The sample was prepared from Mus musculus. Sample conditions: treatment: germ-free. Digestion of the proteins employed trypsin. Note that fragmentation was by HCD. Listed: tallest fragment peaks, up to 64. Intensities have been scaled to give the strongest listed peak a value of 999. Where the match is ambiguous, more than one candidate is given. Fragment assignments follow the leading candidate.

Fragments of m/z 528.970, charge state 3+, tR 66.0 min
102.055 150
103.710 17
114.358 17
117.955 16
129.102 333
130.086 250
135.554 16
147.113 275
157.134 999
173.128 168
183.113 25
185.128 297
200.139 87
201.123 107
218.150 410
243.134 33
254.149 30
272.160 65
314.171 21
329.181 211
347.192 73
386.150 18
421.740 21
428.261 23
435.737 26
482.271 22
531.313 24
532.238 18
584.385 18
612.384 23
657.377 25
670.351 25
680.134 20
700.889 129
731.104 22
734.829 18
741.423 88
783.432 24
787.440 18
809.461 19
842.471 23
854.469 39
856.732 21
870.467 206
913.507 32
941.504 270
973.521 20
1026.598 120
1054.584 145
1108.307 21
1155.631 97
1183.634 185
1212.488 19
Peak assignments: [(147.113, "y1 +K"), (218.150, "y2 +A"), (347.192, "y3 +E"), (531.313, "y5 +AL"), (973.521, "y9"), (657.377, "y12(2+) +LAR"), (700.889, "y13(2+) +S"), (185.128, "b2 +AL"), (272.160, "b3 +S"), (612.384, "b6 +LAR"), (1054.584, "b10"), (129.102, "y1-H2O"), (130.086, "y1-NH3"), (200.139, "y2-H2O"), (201.123, "y2-NH3"), (329.181, "y3-H2O"), (1183.634, "y11-NH3"), (254.149, "b3-H2O"), (157.134, "a2"), (584.385, "a6"), (1026.598, "a10"), (243.134, "int. LE"), (314.171, "int. ALE"), (428.261, "int. SLAR"), (102.055, "immonium E")]
Interpretation: ALSLARALEEALEAK
Chance of being right: 0.99
Intensity explained: 75%; Bonds covered: 7 of 14; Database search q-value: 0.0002